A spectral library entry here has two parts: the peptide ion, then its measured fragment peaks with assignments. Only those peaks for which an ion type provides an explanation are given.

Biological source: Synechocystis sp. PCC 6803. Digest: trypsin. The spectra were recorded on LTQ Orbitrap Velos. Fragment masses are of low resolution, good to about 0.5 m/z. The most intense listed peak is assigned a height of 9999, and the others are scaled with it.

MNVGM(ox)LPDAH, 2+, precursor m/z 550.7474
[209.11, 226] (y2-H2O+)
[227.14, 1195] (y2+)
[229.03, 625] (b2-NH3+)
[246.19, 3857] (b2+)
[428.47, 1199] (y8++)
[439.34, 5932] (y4+)
[440.31, 885] (y4+ 13C)
[485.42, 2146] (y9++)
[532.20, 1620] (b5-NH3+)
[542.09, 5375] (precursor-H2O++)
[644.40, 209] (b6-H2O+)
[645.31, 1764] (b6-NH3+)
[646.42, 535] (b6-NH3+ 13C)
[662.35, 2173] (b6+)
[663.35, 554] (b6+ 13C)
[699.35, 1228] (y6+)
[700.41, 543] (y6+ 13C)
[756.38, 9999] (y7+)
[757.38, 3789] (y7+ 13C)
[855.42, 6279] (y8+)
[874.40, 1230] (b8+)
[875.36, 555] (b8+ 13C)
[928.48, 201] (b9-NH3+)
[945.51, 206] (b9+)
[969.48, 842] (y9+)
[970.43, 474] (y9+ 13C)
Conf.: 99%

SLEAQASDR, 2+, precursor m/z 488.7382
[173.12, 3315] (a2+)
[201.06, 3703] (b2+)
[288.79, 254] (y5++)
[290.30, 770] (y2+)
[330.46, 2320] (b3+)
[377.52, 3613] (y3+)
[378.59, 422] (y3+ 13C)
[389.10, 2881] (y7++)
[401.43, 2109] (b4+)
[402.40, 527] (b4+ 13C)
[445.53, 404] (y8++)
[448.40, 5776] (y4+)
[449.40, 971] (y4+ 13C)
[479.93, 3681] (precursor-H2O++)
[511.31, 507] (b5-H2O+)
[529.25, 2002] (b5+)
[530.28, 426] (b5+ 13C)
[576.28, 3669] (y5+)
[577.29, 1027] (y5+ 13C)
[582.40, 637] (b6-H2O+)
[600.32, 1749] (b6+)
[601.32, 689] (b6+ 13C)
[647.35, 7016] (y6+)
[648.37, 2370] (y6+ 13C)
[669.42, 206] (b7-H2O+)
[687.50, 562] (b7+)
[759.37, 335] (y7-NH3+)
[776.42, 9999] (y7+)
[777.39, 3061] (y7+ 13C)
[802.41, 166] (b8+)
Conf.: 99%